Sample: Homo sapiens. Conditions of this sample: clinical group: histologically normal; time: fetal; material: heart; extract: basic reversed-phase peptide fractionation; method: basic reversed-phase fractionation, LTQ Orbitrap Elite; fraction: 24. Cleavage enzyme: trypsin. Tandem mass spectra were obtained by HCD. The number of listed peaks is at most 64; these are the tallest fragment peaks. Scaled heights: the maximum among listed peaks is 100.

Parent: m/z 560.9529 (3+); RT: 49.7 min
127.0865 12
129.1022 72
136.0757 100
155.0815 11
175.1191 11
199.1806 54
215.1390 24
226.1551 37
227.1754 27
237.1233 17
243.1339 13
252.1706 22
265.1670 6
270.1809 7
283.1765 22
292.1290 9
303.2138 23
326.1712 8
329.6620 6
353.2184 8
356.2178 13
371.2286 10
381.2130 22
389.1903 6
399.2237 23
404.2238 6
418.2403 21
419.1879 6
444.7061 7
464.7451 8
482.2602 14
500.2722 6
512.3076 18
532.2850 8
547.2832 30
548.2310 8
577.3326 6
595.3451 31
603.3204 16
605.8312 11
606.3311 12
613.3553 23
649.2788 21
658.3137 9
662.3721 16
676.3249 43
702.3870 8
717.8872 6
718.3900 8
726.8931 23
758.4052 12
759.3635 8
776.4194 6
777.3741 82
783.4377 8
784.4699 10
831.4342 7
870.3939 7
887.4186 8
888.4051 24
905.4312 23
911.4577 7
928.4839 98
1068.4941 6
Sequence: (ac)-VKELTYQTEEDRK [99%]
Modified residues: acetylation on the N-terminus
Chemical formula: C72H117N19O27
Theoretical neutral mass: 1679.8366 Da
Error: +0.1 ppm
Intensity explained: 56%
Observed mass: 1679.837 Da
Order taken from the database: V1-K2, R12-K13
Marked peaks: y1-H2O+ = 129.1022, immonium Y = 136.0757, int LT = 215.1390, int EL = 243.1339, b2-H2O+ = 252.1706, b2+ = 270.1809, int YQ = 292.1290, y2+ = 303.2138, y5-H2O++ = 329.6620, a3+ = 371.2286, b3-H2O+ = 381.2130, y6++ = 389.1903, b3+ = 399.2237, y3+ = 418.2403, y7-NH3++ = 444.7061, b4+ = 512.3076, y4+ = 547.2832, b5-H2O+ = 595.3451, b5+ = 613.3553, y5-H2O+ = 658.3137, y5+ = 676.3249, b6-H2O+ = 758.4052, y6-H2O+ = 759.3635, b6+ = 776.4194, y6+ = 777.3741, y7-H2O+ = 887.4186, y7-NH3+ = 888.4051, y7+ = 905.4312, y8+ = 1068.4941